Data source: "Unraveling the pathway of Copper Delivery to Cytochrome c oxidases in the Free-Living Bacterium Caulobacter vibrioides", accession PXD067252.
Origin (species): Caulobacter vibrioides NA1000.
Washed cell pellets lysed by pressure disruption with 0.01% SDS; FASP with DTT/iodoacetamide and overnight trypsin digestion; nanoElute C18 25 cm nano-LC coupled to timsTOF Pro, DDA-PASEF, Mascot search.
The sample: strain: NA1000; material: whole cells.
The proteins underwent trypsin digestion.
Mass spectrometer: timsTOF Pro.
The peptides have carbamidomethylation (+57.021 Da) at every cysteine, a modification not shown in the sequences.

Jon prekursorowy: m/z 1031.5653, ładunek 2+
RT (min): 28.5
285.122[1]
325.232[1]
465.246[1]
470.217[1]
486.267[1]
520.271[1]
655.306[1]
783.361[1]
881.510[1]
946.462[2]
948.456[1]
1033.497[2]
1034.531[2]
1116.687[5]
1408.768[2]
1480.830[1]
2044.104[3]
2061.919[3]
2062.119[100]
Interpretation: EATPALAYEPPPVEKPKPK
Confidence: 60%
Alternative assignments: anything else (confidence 40%)
Ions assigned: 470.217 -> b5; 946.462 -> b9; 1116.687 -> y10; 1408.768 -> y12; 2062.119 -> p